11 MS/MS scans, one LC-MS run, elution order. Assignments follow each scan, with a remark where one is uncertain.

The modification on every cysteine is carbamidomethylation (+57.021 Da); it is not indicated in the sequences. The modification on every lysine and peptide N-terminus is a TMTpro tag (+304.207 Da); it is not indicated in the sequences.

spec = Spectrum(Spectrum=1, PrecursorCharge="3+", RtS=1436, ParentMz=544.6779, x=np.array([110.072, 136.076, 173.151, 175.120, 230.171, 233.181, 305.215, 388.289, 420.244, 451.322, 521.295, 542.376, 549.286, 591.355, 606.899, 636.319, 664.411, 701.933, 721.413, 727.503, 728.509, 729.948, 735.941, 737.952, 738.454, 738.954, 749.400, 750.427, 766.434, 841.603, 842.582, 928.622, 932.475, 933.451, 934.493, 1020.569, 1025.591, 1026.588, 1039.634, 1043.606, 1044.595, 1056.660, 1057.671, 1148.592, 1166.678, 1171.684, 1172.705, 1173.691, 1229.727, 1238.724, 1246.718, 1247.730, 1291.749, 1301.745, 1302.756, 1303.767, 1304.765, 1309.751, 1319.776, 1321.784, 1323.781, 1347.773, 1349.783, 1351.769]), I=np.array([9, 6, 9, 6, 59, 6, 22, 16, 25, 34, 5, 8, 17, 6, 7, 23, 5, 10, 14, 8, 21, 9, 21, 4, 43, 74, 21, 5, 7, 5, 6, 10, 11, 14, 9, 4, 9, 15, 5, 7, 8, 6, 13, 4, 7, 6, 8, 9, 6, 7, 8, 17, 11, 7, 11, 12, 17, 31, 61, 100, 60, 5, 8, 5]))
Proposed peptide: unidentified

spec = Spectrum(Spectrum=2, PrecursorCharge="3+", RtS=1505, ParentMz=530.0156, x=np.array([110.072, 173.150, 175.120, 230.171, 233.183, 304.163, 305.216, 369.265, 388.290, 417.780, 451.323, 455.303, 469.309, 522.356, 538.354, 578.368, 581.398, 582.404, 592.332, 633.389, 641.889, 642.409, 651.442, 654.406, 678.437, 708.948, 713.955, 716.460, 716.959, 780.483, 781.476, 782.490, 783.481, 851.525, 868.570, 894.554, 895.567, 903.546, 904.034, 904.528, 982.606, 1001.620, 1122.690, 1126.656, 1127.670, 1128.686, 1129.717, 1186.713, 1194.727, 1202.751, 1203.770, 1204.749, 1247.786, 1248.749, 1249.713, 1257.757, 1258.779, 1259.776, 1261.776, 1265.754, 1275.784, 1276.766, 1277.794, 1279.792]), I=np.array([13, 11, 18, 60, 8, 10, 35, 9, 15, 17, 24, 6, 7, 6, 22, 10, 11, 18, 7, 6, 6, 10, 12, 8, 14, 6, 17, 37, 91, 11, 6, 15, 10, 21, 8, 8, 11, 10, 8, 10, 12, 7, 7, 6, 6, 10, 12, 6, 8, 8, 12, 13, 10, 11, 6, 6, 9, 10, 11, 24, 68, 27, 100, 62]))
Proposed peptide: no reliable match

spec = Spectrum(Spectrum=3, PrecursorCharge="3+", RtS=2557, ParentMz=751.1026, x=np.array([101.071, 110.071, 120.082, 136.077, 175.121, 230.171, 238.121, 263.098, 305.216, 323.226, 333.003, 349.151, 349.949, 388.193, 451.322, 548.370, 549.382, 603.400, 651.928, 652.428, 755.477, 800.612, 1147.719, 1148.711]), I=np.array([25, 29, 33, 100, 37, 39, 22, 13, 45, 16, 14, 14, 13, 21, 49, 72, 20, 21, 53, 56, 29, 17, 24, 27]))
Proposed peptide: unknown

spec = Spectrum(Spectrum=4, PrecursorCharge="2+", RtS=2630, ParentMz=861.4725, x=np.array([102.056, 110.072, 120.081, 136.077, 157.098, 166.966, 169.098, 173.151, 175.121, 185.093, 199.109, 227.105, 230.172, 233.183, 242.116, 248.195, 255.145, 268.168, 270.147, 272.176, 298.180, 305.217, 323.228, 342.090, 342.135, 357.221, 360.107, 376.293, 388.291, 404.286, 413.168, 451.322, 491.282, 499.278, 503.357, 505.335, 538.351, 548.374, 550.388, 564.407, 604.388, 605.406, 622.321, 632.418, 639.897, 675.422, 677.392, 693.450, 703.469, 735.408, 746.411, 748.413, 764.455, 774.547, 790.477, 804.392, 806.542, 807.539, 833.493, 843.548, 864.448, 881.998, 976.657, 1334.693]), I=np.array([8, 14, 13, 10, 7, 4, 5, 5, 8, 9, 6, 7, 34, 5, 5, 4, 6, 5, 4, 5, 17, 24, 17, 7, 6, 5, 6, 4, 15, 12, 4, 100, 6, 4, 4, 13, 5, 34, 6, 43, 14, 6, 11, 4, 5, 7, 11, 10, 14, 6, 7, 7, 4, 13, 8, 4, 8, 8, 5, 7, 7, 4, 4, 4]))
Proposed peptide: no reliable match

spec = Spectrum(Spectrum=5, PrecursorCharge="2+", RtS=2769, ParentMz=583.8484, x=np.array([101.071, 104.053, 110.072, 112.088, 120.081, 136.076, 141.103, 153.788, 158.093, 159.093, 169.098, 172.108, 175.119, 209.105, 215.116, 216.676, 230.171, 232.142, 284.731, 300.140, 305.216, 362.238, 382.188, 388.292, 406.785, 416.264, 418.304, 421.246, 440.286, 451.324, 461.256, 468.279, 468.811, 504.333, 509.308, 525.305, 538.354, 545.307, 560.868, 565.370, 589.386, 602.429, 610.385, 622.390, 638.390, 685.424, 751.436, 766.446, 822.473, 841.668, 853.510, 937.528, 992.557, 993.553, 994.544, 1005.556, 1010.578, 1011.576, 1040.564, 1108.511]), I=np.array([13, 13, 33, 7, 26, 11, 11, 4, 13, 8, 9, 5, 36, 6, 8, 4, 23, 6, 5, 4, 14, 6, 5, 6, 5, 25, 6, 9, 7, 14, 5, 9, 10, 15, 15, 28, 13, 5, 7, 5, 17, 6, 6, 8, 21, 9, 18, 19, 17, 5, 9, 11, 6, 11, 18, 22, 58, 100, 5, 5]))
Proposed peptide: GFLEALGR 0.90
Ion assignments: 175.119 y1, 232.142 y2, 416.264 y4, 545.307 y5, 362.238 b1, 509.308 b2, 622.390 b3, 751.436 b4, 822.473 b5, 158.093 y1-NH3, 215.116 y2-NH3, 112.088 imm(R-NH3), 120.081 imm(F), 305.216 intact tag

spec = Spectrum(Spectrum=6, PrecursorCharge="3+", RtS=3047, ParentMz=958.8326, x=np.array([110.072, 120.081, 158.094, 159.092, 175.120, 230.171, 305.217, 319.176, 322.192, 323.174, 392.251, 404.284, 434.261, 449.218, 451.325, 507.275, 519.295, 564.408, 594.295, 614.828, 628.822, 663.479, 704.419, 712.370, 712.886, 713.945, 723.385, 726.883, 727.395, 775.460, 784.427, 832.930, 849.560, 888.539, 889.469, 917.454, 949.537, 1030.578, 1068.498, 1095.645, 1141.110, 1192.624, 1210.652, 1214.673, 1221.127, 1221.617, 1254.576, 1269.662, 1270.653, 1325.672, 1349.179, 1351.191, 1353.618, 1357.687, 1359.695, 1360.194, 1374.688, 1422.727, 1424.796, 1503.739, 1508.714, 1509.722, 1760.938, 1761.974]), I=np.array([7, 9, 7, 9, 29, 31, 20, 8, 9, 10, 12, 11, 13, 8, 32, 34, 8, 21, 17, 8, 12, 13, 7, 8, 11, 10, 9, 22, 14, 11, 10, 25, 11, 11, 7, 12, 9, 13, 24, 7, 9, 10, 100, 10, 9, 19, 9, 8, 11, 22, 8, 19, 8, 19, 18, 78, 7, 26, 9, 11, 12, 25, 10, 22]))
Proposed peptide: unidentified

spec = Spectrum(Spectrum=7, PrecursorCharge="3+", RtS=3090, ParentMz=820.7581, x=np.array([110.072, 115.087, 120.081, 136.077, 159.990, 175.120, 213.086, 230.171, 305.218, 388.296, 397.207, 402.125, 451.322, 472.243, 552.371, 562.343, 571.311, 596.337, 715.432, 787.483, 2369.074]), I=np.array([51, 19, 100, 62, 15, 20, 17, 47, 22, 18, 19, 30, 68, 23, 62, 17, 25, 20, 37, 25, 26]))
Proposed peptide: none found

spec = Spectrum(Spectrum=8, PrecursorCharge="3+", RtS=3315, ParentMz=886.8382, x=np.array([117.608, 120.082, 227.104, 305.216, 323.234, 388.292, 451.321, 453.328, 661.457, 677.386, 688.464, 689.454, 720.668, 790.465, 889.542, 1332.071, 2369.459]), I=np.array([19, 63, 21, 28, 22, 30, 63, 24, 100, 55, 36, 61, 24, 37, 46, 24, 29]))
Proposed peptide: unknown

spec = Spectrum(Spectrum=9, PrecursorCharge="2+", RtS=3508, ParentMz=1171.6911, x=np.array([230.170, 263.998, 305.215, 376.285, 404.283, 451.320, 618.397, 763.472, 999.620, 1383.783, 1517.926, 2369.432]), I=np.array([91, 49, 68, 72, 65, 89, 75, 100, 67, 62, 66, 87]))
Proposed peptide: not identified

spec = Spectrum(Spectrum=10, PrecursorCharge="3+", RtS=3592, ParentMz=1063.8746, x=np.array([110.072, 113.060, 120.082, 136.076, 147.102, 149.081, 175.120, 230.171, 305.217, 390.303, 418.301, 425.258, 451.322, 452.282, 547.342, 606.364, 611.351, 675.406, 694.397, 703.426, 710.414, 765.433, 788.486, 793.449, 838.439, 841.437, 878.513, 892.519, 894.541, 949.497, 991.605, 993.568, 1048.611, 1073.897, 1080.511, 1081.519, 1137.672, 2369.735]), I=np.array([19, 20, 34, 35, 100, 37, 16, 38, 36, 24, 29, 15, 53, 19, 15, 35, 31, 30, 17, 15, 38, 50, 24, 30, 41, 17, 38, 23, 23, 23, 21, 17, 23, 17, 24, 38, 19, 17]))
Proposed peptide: no reliable match

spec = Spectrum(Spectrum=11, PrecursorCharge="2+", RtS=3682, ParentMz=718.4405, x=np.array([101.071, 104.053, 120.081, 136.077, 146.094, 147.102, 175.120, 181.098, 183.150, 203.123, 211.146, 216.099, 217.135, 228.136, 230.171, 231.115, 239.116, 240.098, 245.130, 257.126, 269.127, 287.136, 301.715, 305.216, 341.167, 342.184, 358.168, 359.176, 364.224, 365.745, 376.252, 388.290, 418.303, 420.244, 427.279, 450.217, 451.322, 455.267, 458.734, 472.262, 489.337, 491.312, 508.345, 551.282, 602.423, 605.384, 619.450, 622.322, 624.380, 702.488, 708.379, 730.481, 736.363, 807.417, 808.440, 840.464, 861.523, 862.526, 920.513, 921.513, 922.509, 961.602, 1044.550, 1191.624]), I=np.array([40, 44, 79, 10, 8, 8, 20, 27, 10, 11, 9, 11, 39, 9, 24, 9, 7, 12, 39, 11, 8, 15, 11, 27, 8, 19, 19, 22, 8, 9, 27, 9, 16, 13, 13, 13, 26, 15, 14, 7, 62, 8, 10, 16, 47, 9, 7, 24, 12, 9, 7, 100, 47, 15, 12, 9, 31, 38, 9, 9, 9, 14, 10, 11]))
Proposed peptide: unknown

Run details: Sample: Mus musculus. Experimental condition: material: medial prefrontal cortex. The proteins underwent trypsin digestion. Data were collected on Orbitrap Fusion Lumos.